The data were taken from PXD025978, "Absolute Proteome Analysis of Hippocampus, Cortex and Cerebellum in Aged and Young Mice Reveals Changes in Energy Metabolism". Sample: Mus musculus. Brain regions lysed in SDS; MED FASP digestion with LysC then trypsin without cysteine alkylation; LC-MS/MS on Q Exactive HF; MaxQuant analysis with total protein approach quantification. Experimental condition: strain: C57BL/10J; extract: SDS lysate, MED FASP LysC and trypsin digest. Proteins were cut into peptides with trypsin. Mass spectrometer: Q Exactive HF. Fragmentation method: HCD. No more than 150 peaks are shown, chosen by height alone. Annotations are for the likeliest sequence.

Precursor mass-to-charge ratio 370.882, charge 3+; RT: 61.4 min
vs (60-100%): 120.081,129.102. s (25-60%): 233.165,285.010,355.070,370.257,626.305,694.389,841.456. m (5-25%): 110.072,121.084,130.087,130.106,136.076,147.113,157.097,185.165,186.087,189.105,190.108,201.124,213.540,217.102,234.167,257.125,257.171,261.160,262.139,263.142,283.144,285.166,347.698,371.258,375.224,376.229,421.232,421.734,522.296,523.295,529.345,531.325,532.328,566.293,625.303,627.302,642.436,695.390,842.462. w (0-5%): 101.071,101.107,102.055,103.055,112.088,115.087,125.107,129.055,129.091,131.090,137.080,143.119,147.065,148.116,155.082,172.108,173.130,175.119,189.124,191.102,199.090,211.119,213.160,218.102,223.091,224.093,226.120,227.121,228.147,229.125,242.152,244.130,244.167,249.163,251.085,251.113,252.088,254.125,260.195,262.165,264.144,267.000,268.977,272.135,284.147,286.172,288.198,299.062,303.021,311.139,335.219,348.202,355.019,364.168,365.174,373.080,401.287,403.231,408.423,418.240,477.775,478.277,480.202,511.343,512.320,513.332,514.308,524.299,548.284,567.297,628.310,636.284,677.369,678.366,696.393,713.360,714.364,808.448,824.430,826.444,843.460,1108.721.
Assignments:
ion	m/z
y1	147.113
y2	262.139
y3	418.240
y4	531.325
y5	694.389
y5 2+	347.698
y6	841.456
y6 2+	421.232
y7 2+	477.775
b2	157.097
y1-NH3	130.087
y2-H2O	244.130
y5-NH3	677.369
y6-NH3	824.430
a2	129.102
int. VI-CO	185.165
int. VI	213.160
int. IF-CO	233.165
int. IF	261.160
int. RD	272.135
int. FY-CO	283.144
int. FY	311.139
int. VIFY	523.295
int. YLRD	548.284
Imm-K	101.107
Imm-R-NH3	112.088
Imm-F	120.081
Imm-Y	136.076
Imm-F isotope	121.084
a2 isotope	130.106
y1-NH3 isotope	131.090
Imm-Y isotope	137.080
y1 isotope	148.116
int. IF-CO isotope	234.167
int. IF isotope	262.165
y2 isotope	263.142
y2 2nd isotope	264.144
int. FY-CO isotope	284.147
y5 2+ isotope	348.202
y6 2+ isotope	421.734
y7 2+ isotope	478.277
int. VIFY isotope	524.299
y4 isotope	532.328
y5-NH3 isotope	678.366
y5 isotope	695.390
y5 2nd isotope	696.393
y6 isotope	842.462
y6 2nd isotope	843.460
Leading candidate: GVIFYLRDK (confident)
Modifications: none
Formula: C53H83N13O13
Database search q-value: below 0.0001
Measured neutral mass: 1109.624 Da